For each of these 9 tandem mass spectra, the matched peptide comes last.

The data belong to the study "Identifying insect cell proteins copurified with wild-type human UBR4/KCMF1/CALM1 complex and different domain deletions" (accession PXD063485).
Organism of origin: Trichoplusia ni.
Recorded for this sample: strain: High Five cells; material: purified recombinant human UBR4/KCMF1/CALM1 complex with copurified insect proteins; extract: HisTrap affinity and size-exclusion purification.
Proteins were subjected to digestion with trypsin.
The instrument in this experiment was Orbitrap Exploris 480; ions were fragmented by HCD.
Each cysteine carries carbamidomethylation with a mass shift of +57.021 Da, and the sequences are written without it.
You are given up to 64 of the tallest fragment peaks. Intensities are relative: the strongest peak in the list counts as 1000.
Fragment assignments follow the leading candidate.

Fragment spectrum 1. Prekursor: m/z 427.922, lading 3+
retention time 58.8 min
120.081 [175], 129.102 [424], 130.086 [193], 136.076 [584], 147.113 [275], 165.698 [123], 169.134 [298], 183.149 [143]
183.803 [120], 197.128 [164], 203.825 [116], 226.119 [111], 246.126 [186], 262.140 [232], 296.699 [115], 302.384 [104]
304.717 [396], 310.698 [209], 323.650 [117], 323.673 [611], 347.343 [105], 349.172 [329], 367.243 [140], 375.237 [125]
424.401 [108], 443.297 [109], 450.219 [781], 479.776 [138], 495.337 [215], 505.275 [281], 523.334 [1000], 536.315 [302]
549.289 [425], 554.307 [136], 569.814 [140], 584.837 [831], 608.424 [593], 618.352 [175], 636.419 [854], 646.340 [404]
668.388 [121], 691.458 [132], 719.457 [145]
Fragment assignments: y1 at 147.113 | y2 at 262.140 | y3 at 349.172 | y4 at 450.219 | y5 at 549.289 | y6 at 646.340 | y6²⁺ at 323.673 | y10²⁺ at 536.315 | y11²⁺ at 584.837 | b3 at 367.243 | b5 at 523.334 | b6 at 636.419 | y1-H2O at 129.102 | y1-NH3 at 130.086 | a2 at 183.149 | a5 at 495.337 | a6 at 608.424 | PV-CO internal at 169.134 | PV internal at 197.128
Matches:
1. IPRVGLPVTSDK (99%)
Formula: C57H100N16O17
Theoretical neutral mass: 1280.7452 Da
Intensity explained: 67%
Taxon: Trichoplusia ni

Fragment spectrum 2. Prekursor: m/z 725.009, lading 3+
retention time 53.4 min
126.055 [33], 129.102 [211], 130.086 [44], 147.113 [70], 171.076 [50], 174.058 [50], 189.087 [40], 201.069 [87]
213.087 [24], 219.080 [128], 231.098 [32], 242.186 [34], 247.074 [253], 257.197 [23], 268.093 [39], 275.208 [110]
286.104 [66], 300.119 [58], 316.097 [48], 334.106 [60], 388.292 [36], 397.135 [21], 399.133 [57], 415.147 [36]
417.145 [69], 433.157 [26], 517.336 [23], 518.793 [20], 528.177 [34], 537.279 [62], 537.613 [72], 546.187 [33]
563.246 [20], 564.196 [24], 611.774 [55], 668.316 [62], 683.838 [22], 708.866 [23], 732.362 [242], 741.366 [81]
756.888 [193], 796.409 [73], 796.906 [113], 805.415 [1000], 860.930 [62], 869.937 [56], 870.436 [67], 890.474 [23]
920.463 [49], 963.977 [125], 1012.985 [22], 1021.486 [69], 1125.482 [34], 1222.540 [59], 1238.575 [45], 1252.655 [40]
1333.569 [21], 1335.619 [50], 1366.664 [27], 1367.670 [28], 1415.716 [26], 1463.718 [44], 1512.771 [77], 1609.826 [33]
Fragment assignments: y1 at 147.113 | y2 at 275.208 | y3 at 388.292 | y4 at 517.336 | y8²⁺ at 518.793 | y10 at 1252.655 | y11 at 1415.716 | y12 at 1512.771 | y12²⁺ at 756.888 | y13 at 1609.826 | y13²⁺ at 805.415 | y14²⁺ at 869.937 | y15²⁺ at 920.463 | y16²⁺ at 963.977 | y17²⁺ at 1021.486 | b2 at 247.074 | b3 at 334.106 | b5 at 564.196 | y1-H2O at 129.102 | y1-NH3 at 130.086 | y2-H2O at 257.197 | y13-H2O²⁺ at 796.409 | y13-NH3²⁺ at 796.906 | y14-H2O²⁺ at 860.930 | y17-NH3²⁺ at 1012.985 | b3-H2O at 316.097 | b4-H2O at 417.145 | b5-H2O at 546.187 | a2 at 219.080 | ST-H2O internal at 171.076 | ST internal at 189.087 | TE-H2O internal at 213.087 | TE internal at 231.098 | IK internal at 242.186 | DSTE internal at 433.157 | y14²⁺ isotope at 870.436
Matches:
1. MDSTEPPYSESRFEEIKK (99%)
Formula: C94H145N23O34S
Theoretical neutral mass: 2172.0045 Da
Intensity explained: 70%

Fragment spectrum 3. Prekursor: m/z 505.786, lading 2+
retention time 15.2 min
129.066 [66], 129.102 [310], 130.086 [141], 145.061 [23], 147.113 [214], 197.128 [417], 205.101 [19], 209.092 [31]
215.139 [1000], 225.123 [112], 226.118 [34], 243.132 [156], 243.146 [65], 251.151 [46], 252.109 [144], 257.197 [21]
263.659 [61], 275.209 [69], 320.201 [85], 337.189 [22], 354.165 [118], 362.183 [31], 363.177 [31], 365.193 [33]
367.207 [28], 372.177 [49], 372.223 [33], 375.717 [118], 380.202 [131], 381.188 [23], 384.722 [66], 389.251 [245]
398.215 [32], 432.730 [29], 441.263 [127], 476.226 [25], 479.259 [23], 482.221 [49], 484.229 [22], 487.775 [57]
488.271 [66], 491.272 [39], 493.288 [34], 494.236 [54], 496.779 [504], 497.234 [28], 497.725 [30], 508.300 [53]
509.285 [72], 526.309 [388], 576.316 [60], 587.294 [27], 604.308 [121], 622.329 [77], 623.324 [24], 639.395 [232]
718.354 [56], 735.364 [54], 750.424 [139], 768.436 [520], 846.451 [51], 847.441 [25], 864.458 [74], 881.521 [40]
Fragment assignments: y1 at 147.113 | y2 at 275.209 | y3 at 389.251 | y4 at 526.309 | y4²⁺ at 263.659 | y5 at 639.395 | y5²⁺ at 320.201 | y6 at 768.436 | y6²⁺ at 384.722 | y7 at 881.521 | y7²⁺ at 441.263 | b2 at 243.132 | b3 at 372.177 | b7 at 864.458 | b7²⁺ at 432.730 | y1-H2O at 129.102 | y1-NH3 at 130.086 | y2-H2O at 257.197 | y3-NH3 at 372.223 | y4-H2O at 508.300 | y4-NH3 at 509.285 | y6-H2O at 750.424 | y6-H2O²⁺ at 375.717 | b2-H2O at 225.123 | b3-H2O at 354.165 | b5-H2O at 604.308 | b6-H2O at 718.354 | b7-H2O at 846.451 | a2 at 215.139 | precursor-H2O²⁺ at 496.779 | NK internal at 243.146 | LH internal at 251.151 | HN internal at 252.109 | LHN internal at 365.193 | HNK internal at 380.202 | LHNK internal at 493.288 | ELHN internal at 494.236
Matches:
1. EIELHNKK (99%)
Formula: C44H75N13O14
Theoretical neutral mass: 1009.5556 Da
Intensity explained: 81%
Taxon: Trichoplusia ni

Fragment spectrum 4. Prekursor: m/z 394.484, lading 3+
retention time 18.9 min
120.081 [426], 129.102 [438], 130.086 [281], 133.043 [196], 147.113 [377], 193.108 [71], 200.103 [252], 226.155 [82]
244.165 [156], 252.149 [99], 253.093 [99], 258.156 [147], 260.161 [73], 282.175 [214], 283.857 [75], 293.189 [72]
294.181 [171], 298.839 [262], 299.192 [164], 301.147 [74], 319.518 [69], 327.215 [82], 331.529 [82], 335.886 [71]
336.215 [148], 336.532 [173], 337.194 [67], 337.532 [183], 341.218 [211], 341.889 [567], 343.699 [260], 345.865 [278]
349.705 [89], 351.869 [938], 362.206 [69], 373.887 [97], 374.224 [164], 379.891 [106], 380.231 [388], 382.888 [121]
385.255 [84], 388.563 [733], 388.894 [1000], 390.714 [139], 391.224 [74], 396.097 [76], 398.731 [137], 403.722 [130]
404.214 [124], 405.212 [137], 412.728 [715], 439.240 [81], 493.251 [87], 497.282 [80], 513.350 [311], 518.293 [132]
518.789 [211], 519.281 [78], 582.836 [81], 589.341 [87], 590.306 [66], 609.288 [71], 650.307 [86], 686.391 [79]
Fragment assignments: y1 at 147.113 | y2 at 294.181 | y5 at 609.288 | y1-H2O at 129.102 | y1-NH3 at 130.086 | y3-H2O at 405.212 | a1 at 133.043 | immonium F at 120.081
Matches:
1. CDHCGEEFK (90%)
Formula: C47H68N14O18S2
Theoretical neutral mass: 1180.4277 Da
Intensity explained: 17%
Taxon: Trichoplusia ni

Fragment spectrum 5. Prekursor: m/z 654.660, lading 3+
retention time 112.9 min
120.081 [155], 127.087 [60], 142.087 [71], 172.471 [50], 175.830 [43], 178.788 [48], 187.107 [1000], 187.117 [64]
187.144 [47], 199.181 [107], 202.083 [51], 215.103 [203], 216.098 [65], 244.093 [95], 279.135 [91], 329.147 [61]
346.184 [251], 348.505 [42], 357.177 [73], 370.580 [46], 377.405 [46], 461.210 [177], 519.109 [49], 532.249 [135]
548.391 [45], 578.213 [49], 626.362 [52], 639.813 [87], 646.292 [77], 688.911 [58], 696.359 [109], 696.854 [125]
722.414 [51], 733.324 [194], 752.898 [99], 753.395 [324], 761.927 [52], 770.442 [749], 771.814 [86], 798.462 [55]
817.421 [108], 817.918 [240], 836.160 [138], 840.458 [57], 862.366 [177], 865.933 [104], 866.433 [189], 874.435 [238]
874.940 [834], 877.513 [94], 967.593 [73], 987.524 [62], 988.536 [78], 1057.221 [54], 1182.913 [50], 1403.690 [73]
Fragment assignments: y3 at 346.184 | y4 at 461.210 | y5 at 532.249 | y6 at 646.292 | y7 at 733.324 | y8 at 862.366 | y11²⁺ at 639.813 | y12²⁺ at 696.359 | y13²⁺ at 752.898 | y14²⁺ at 817.421 | y15²⁺ at 874.435 | b2 at 215.103 | b3 at 329.147 | b7 at 840.458 | b8 at 987.524 | a2 at 187.107 | SN internal at 202.083 | NE-CO internal at 216.098 | NE internal at 244.093 | NEL internal at 357.177 | immonium F at 120.081 | y12²⁺ isotope at 696.854
Matches:
1. DVNELLRFIESNADNGR (99%)
Formula: C82H132N26O30
Theoretical neutral mass: 1960.9603 Da
Intensity explained: 46%

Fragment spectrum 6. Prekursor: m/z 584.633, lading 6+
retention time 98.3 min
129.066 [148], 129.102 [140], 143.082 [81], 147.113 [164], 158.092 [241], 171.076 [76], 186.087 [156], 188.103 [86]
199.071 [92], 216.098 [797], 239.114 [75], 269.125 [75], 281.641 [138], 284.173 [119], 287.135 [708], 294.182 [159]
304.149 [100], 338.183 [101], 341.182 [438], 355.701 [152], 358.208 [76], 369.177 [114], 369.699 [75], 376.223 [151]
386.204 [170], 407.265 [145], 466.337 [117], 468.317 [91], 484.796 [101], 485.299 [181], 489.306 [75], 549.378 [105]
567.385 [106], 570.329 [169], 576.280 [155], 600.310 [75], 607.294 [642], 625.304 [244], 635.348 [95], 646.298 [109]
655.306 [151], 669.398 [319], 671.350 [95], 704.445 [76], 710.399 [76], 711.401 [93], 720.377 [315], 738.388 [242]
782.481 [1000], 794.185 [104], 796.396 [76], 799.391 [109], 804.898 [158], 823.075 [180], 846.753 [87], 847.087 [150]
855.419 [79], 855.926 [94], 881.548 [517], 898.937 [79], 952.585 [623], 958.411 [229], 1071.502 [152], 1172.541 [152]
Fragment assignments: y1 at 147.113 | y2 at 284.173 | y8 at 958.411 | y9 at 1071.502 | y10 at 1172.541 | y11²⁺ at 655.306 | y14²⁺ at 804.898 | y15²⁺ at 855.419 | y16²⁺ at 898.937 | y22³⁺ at 799.391 | y23³⁺ at 823.075 | y24³⁺ at 846.753 | b5 at 625.304 | b6 at 738.388 | b6²⁺ at 369.699 | y1-H2O at 129.102 | y11-H2O²⁺ at 646.298 | b5-H2O at 607.294 | b5-H2O²⁺ at 304.149 | b6-H2O at 720.377 | a6 at 710.399 | y24³⁺ isotope at 847.087 | y15²⁺ isotope at 855.926
Matches:
1. EPRQNLLNAASRVGEASTSVLHTIGEETEEHK (90%)
Formula: C146H240N46O54
Theoretical neutral mass: 3501.7448 Da
Intensity explained: 32%
Taxon: Trichoplusia ni

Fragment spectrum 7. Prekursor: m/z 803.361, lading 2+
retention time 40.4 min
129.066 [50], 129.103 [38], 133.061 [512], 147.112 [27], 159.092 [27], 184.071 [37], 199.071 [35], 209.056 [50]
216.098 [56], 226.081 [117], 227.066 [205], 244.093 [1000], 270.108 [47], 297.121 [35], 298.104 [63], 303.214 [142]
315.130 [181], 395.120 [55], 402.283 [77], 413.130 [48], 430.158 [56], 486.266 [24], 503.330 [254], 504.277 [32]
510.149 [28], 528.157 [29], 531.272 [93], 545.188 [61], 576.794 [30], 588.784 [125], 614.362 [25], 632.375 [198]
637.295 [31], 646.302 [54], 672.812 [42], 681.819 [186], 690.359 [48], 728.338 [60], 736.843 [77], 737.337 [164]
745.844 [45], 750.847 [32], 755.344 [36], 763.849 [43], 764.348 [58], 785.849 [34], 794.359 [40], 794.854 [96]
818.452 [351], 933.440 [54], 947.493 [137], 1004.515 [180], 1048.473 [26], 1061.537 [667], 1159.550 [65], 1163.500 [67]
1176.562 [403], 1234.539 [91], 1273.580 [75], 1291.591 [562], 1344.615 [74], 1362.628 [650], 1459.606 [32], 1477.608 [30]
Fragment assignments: y1 at 147.112 | y2 at 303.214 | y3 at 402.283 | y4 at 503.330 | y5 at 632.375 | y6 at 818.452 | y7 at 947.493 | y8 at 1004.515 | y9 at 1061.537 | y9²⁺ at 531.272 | y10 at 1176.562 | y10²⁺ at 588.784 | y11 at 1291.591 | y11²⁺ at 646.302 | y12 at 1362.628 | y12²⁺ at 681.819 | y13²⁺ at 745.844 | b2 at 244.093 | b3 at 315.130 | b4 at 430.158 | b5 at 545.188 | b13 at 1459.606 | y1-H2O at 129.103 | y5-H2O at 614.362 | y11-H2O at 1273.580 | y11-H2O²⁺ at 637.295 | y12-H2O at 1344.615 | y12-H2O²⁺ at 672.812 | y13-H2O²⁺ at 736.843 | y13-NH3²⁺ at 737.337 | b2-H2O at 226.081 | b2-NH3 at 227.066 | b3-H2O at 297.121 | b3-NH3 at 298.104 | b4-NH3 at 413.130 | b5-NH3 at 528.157 | a2 at 216.098 | precursor-H2O²⁺ at 794.359 | precursor-NH3²⁺ at 794.854 | ETVR internal at 486.266 | immonium W at 159.092
Matches:
1. DQADDGGEWETVRK (99%)
Formula: C66H100N20O27
Theoretical neutral mass: 1604.7067 Da
Intensity explained: 82%
Taxon: Trichoplusia ni

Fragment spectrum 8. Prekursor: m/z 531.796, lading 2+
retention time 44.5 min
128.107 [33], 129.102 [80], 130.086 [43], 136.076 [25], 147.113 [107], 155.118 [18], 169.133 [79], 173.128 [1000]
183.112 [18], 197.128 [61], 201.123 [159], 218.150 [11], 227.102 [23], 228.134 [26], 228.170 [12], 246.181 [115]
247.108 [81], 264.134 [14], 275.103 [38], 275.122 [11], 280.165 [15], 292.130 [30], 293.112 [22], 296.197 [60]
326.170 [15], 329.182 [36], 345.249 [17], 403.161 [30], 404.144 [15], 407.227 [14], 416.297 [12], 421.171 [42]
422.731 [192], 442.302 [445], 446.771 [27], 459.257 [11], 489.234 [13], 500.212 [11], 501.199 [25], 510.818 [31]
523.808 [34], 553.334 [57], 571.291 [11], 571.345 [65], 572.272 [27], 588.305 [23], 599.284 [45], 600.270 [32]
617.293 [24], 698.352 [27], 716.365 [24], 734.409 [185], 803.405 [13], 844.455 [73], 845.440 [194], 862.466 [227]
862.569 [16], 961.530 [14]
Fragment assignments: y1 at 147.113 | y2 at 246.181 | y3 at 345.249 | y4 at 442.302 | y5 at 571.345 | y6 at 734.409 | y7 at 862.466 | y8 at 961.530 | b2 at 201.123 | b3 at 329.182 | y1-H2O at 129.102 | y1-NH3 at 130.086 | y2-H2O at 228.170 | y5-H2O at 553.334 | y7-H2O at 844.455 | y7-NH3 at 845.440 | y7-H2O²⁺ at 422.731 | b2-H2O at 183.112 | a2 at 173.128 | PV-CO internal at 169.133 | PV internal at 197.128 | EP internal at 227.102 | VQ internal at 228.134 | QY-CO internal at 264.134 | YE-H2O internal at 275.103 | QY internal at 292.130 | YE internal at 293.112 | PVV internal at 296.197 | EPV internal at 326.170 | QYE-H2O internal at 403.161 | QYE internal at 421.171 | YEPV internal at 489.234 | immonium Y at 136.076
Matches:
1. TVQYEPVVK (99%)
Formula: C49H79N11O15
Theoretical neutral mass: 1061.5757 Da
Intensity explained: 86%
Taxon: Trichoplusia ni

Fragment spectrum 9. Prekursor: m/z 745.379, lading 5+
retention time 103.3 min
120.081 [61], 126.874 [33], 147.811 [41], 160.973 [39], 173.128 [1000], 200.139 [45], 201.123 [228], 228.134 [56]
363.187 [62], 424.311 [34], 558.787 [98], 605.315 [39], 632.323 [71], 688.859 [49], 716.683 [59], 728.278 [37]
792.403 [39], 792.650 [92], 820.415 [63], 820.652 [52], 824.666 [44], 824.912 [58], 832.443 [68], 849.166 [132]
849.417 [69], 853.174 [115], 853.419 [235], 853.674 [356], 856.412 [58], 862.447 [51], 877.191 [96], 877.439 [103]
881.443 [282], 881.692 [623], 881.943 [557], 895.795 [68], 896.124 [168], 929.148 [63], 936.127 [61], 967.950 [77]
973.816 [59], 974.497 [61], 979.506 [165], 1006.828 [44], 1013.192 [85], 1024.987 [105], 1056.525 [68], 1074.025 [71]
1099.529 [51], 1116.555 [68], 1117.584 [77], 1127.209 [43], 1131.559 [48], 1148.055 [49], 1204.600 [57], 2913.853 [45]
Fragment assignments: y3 at 363.187 | y5 at 605.315 | y7 at 832.443 | y8 at 979.506 | y9 at 1116.555 | y9²⁺ at 558.787 | y10²⁺ at 632.323 | y11²⁺ at 688.859 | y23³⁺ at 895.795 | y25³⁺ at 974.497 | b2 at 201.123 | y9-NH3 at 1099.529 | a2 at 173.128 | immonium F at 120.081 | y23³⁺ isotope at 896.124
Matches:
1. SLLNEMNHVTTHRITAGEENVLFHFVQLESEK (90%)
Formula: C163H256N46O52S
Theoretical neutral mass: 3721.8522 Da
Intensity explained: 34%
Taxon: Trichoplusia ni